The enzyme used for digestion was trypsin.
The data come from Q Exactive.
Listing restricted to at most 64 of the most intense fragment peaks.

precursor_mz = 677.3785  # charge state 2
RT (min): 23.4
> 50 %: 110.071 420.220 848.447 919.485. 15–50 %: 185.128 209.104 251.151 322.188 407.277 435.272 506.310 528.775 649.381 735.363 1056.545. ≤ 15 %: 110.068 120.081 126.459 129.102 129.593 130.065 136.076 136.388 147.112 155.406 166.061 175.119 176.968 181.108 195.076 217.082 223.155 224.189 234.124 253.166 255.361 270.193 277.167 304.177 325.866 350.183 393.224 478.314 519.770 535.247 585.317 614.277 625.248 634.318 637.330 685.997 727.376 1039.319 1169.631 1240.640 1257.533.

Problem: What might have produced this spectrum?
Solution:
  IAIHALTVDSGTR (99%)

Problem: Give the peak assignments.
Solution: {"Imm-H": 110.071, "y1": 175.119, "int. HA-CO": 181.108, "b2": 185.128, "int. HA": 209.104, "int. IH-CO": 223.155, "int. IH": 251.151, "int. AIH": 322.188, "int. AIHA": 393.224, "a4": 407.277, "y4": 420.220, "b4": 435.272, "a5": 478.314, "b5": 506.310, "y10-H2O^2+": 519.770, "y10^2+": 528.775, "y5": 535.247, "y11^2+": 585.317, "y6": 634.318, "y7": 735.363, "y8": 848.447, "y9": 919.485, "y10": 1056.545, "y11": 1169.631}